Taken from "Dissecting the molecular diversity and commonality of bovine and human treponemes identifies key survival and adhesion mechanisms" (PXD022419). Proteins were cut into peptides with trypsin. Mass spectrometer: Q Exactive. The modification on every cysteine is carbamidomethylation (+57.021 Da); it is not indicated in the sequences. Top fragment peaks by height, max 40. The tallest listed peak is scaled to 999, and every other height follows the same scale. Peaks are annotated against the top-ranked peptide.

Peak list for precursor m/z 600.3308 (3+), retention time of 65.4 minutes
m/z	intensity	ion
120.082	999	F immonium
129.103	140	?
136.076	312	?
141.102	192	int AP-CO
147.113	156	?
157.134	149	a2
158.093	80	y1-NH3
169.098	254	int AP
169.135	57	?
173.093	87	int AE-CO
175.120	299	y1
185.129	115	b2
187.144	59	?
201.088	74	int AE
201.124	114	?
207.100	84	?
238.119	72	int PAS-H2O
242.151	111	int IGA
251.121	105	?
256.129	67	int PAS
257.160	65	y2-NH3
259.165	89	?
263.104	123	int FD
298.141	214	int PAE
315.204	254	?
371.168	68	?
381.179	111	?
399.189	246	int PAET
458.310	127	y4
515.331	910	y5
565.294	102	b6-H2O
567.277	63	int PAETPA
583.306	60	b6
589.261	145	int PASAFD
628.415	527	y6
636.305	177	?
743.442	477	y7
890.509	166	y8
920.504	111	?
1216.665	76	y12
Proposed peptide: IAPAETPASAFDIGAIVR (strong, 90%)
PTMs: none; Elemental formula: C81H131N21O25; Monoisotopic mass: 1797.9625 Da; Precursor mass error: +4.5 ppm; Share of listed intensity explained: 76%; Bond coverage: 8 of 17; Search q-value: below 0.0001; Measured neutral mass: 1797.971 Da